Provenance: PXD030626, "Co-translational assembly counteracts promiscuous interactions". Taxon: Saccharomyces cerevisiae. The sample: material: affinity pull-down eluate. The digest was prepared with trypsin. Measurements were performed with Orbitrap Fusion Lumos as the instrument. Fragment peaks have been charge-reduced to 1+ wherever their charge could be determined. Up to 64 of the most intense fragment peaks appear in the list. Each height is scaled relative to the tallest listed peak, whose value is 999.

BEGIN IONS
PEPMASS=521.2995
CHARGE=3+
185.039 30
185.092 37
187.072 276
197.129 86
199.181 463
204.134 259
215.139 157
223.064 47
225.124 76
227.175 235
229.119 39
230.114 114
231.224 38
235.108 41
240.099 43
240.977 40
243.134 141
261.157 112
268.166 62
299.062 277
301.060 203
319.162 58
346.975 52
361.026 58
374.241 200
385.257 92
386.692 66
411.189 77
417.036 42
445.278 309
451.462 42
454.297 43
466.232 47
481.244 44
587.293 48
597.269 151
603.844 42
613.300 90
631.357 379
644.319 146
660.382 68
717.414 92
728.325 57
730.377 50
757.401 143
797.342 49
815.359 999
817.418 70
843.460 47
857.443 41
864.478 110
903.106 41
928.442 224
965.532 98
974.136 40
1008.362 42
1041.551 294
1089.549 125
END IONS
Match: LEILQTFVDDKLK
Confidence: probable
PTMs: none | Monoisotopic mass: 1560.8763 Da | Mass error: +0.2 ppm | Share of listed intensity explained: 11% | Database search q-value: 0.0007 | Protein's organism: Saccharomyces cerevisiae | Neutral mass: 1560.877 Da
Annotated peaks:
ion	m/z
y6	717.414
y7	864.478
y8	965.532
y10^2+	603.844
y11^2+	660.382
b2	243.134
b2-H2O	225.124
a2	215.139